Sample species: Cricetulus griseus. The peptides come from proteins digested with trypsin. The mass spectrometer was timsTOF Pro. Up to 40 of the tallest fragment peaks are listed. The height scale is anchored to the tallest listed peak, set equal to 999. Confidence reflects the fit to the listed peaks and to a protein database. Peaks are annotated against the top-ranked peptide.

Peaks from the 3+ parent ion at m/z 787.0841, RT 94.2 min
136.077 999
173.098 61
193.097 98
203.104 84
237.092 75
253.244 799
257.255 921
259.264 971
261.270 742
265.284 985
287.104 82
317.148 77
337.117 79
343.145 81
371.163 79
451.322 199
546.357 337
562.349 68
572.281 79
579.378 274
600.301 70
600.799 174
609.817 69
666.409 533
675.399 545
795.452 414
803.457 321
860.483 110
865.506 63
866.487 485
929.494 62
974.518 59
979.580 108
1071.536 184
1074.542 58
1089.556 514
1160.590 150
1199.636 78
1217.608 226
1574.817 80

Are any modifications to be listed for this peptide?
Yes, this peptide carries a TMTpro tag on the N-terminus and a TMTpro tag on K17.

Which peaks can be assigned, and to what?
136.077 imm Y; 451.322 y1; 546.357 b3; 562.349 y2-NH3; 579.378 y2; 666.409 y3; 675.399 b4; 795.452 y4; 803.457 b5; 860.483 b6; 866.487 y5; 974.518 b7; 979.580 y6; 1071.536 b8-H2O; 1089.556 b8; 1160.590 b9; 1217.608 b10

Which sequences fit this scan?
(+304.21)-AGLEQGNDAGYLAESQK(+304.21)
Chance of being right: 99%

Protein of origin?
Trifunctional enzyme subunit alpha, mitochondrial (Hadha, G3GXQ3), residues 310 to 326.